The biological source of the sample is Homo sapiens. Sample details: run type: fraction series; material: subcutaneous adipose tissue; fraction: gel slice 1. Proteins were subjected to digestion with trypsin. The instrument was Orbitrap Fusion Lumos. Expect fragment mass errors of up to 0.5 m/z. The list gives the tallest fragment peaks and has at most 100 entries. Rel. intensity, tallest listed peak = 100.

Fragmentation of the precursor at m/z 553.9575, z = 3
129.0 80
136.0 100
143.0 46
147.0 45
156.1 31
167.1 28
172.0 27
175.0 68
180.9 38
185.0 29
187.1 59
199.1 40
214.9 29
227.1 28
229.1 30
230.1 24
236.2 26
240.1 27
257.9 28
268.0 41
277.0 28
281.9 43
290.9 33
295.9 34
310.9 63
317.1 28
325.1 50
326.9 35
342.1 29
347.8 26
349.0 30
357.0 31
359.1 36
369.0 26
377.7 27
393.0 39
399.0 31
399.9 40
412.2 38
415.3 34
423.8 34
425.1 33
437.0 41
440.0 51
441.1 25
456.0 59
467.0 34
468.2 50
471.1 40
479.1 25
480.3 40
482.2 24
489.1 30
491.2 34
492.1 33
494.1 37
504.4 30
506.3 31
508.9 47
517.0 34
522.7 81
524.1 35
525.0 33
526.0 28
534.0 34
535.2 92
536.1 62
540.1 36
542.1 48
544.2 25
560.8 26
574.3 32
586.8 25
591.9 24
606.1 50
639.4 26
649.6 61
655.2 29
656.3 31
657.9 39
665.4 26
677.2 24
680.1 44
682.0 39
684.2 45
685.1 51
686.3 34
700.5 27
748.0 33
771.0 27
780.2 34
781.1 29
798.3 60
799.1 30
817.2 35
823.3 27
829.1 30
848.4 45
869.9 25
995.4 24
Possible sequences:
  GARGEPGGVGPIGPPGER	fair, 75%
  TPTQEQLLAAAM(+15.99)AAAR at M+1	speculative, 10%
More than one peptide fits the precursor and some of the fragments.
Peak annotations, taking the likeliest candidate:
129.0  b2
175.0  y1
236.2  b5++
342.1  b4 or b8++
468.2  b11++